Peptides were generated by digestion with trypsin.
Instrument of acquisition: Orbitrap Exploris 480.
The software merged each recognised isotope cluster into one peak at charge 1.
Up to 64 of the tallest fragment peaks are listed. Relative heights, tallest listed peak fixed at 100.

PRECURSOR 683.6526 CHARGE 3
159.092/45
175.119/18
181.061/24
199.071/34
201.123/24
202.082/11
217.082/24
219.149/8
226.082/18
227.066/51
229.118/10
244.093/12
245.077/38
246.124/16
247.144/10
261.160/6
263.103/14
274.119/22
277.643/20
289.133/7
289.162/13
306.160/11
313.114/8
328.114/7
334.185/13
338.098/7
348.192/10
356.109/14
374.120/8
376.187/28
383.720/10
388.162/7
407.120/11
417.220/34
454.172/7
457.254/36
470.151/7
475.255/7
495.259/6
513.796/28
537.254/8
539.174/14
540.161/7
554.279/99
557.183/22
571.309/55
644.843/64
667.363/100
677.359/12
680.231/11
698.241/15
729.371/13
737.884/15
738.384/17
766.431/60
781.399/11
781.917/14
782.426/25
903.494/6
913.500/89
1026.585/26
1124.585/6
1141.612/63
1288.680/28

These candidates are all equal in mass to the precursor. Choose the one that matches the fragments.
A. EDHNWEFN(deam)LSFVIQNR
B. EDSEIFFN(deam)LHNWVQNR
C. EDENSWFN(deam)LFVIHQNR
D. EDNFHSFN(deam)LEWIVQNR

Choice C, EDENSWFN(deam)LFVIHQNR.

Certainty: very strong
Peak assignments: 667.363 is y5; 554.279 is y4; 913.500 is y7; 644.843 is y10++; 1141.612 is y9; 766.431 is y6; 571.309 is y9++; 227.066 is b2-H2O; 159.092 is imm(W); 245.077 is b2; 457.254 is y7++; 417.220 is y3; 513.796 is y8++; 376.187 is int. FN(deam)L; 1288.680 is y10; 1026.585 is y8; 201.123 is int. N(deam)L-CO; 217.082 is a2; 557.183 is b5-H2O; 274.119 is int. SW; 277.643 is y4++; 175.119 is y1; 226.082 is int. EN-H2O; 738.384 is y11++ M+1; 246.124 is int. SW-CO; 737.884 is y11++; 356.109 is b3-H2O; 263.103 is int. FN(deam); 729.371 is y11-NH3++; 289.162 is y2; 334.185 is y5++; 244.093 is int. EN; 781.399 is y12++; 202.082 is int. NS; 383.720 is y6++; 229.118 is int. N(deam)L; 247.144 is int. FV; 374.120 is b3; 219.149 is int. FV-CO; 537.254 is y4-NH3; 470.151 is b4-H2O; 475.255 is int. N(deam)LFV; 388.162 is int. NSW; 1124.585 is y9-NH3; 261.160 is int. LF